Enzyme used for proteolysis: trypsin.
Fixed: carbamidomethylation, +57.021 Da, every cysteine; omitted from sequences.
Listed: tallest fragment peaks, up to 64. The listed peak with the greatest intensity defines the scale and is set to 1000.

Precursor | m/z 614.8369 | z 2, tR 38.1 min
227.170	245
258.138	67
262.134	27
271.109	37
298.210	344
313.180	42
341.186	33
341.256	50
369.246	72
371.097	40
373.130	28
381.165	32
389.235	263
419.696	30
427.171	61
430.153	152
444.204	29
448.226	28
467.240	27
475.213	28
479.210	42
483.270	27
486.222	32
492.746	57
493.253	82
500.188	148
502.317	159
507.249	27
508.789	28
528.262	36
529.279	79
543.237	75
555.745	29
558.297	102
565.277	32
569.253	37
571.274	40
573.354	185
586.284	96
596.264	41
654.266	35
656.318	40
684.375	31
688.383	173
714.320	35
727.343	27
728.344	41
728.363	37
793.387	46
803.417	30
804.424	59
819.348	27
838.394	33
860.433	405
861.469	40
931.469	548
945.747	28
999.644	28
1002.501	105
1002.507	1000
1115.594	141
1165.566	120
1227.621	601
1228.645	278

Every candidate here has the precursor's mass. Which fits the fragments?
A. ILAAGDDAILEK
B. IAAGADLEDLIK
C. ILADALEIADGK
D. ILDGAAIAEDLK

Best fit: A

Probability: 99%
Peak identities:
b_2 227.17
y_2-H2O 258.14
b_3 298.21
b_4 369.25
y_3 389.24
y_10-H2O++ 492.75
y_10-NH3++ 493.25
y_4 502.32
y_11++ 558.30
y_5 573.35
b_7 656.32
y_6 688.38
b_8 727.34
y_7 803.42
y_8 860.43
y_9 931.47
y_10 1002.51
y_11 1115.59